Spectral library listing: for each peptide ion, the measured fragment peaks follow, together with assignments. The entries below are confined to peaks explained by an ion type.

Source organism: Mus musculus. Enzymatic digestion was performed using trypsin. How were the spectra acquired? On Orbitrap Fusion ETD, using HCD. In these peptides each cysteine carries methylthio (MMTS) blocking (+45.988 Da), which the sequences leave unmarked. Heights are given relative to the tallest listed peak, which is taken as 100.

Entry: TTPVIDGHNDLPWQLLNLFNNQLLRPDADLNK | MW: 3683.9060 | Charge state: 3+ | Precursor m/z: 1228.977
          mz    Abundance   assignment
     129.102           19        y1-18
     130.086           21        y1-17
     147.112           18           y1
     175.108           20           a2
     203.103           16           b2
     261.157           28           y2
     282.145           17        b3-18
     374.241           38           y3
     399.225           14           b4
     412.200           44 PWQ internal
     425.239           30 PVID internal
     525.281           16 LPWQ internal
     560.306           36           y5
     772.388           41           y7
     844.435           19      b15(2+)
     928.482           27           y8
     935.469           17           b9
     942.998           19      y16(2+)
    1050.487           30          b10
    1146.550           18       b11-17
    1154.651           16          y10
    1155.644           19        y10+i
    1161.608           27      y30(3+)
    1161.951          100    y30(3+)+i
    1163.575           85          b11
    1223.300           20     p-17(3+)
    1261.679           30      y21(2+)
    1262.187           57    y21(2+)+i
    1493.770           17       y13-17
    1510.801           30          y13
    1657.872           28          y14
Reliability: 0.99

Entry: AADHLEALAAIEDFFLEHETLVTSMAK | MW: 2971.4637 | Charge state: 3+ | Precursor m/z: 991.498
          mz    Abundance   assignment
     120.081           99   immonium F
     129.102           28        y1-18
     147.113           37           y1
     185.129           22  AL internal
     201.087           22  EA internal
     201.124           22        y2-17
     218.150           31           y2
     251.151           19  HL internal
     314.173           35 LEA internal
     367.175           46           a4
     395.170           73           b4
     436.226           20           y4
     480.261           49           a5
     482.253           24      b10(2+)
     508.256           73           b5
     537.274           52           y5
     636.345           31           y6
     637.301           68           b6
     660.828           20      b13(2+)
     708.339           80           b7
     821.425           79           b8
     826.929           20      y14(2+)
     850.472           47           y8
     892.462           80           b9
     963.510          100          b10
     979.521           44           y9
    1041.036           22      y18(2+)
    1041.529           45    y18(2+)+i
    1103.544           21   b20-18(2+)
    1116.581           58          y10
    1168.598           30      y21(2+)
    1233.122           35      y22(2+)
    1245.630           57          y11
    1289.672           28      y23(2+)
    1320.659           38          b13
    1358.717           49          y12
    1505.798           26          y13
Reliability: 0.99